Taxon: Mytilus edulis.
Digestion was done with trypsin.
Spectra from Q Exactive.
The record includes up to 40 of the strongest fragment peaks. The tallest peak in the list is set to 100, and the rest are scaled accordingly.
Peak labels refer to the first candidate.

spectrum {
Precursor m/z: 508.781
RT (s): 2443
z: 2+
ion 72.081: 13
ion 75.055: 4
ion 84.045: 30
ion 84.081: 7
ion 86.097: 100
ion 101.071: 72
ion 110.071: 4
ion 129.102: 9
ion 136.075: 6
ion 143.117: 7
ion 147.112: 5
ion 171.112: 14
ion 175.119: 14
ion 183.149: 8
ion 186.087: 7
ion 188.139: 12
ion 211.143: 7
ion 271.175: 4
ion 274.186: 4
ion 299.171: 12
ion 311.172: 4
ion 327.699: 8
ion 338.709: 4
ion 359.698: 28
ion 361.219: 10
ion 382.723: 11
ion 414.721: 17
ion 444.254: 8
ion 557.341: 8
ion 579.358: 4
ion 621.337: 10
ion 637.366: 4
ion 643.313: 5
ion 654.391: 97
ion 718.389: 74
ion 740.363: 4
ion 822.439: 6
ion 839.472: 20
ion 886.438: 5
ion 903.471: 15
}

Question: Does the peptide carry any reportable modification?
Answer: Yes, the peptide has oxidation on M6.

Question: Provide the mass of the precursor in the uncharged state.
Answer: 1015.547 Da = 2 × (m/z − 1.00728).

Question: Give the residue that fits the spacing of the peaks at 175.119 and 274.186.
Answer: Between the peaks lies a gap of 99.067, matching valine (V), for which the residue mass is 99.068.

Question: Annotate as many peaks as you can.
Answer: y1 +R (175.119), y2 +V (274.186), y3 +S (361.219), y5 +LM[Oxidation] (621.337), y5^2 (311.172), y6 +P (718.389), y6^2 (359.698), y8 +GQ (903.471), b2 +IG (171.112), b3 +Q (299.171), y4-CH4SO (444.254), y5-CH4SO (557.341), y6-CH4SO (654.391), y6-CH4SO^2 (327.699), y7-H2O^2 (414.721), y8-CH4SO (839.472), y8-NH3 (886.438), a2 (143.117), a3 (271.175), PL-CO internal (183.149), GQ internal (186.087), PL internal (211.143), imm V (72.081), imm Q-NH3 (84.045), imm L/I (86.097), imm Q (101.071)

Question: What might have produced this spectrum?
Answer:
  IGQPLM[Oxidation]SVR | 99%

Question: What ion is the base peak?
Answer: The signal at m/z 86.097 corresponds to imm L/I, namely the immonium ion of leucine or isoleucine.

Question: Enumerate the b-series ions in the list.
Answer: b2 and b3.

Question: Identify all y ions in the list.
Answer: y1, y2, y3, y5, y6 and y8.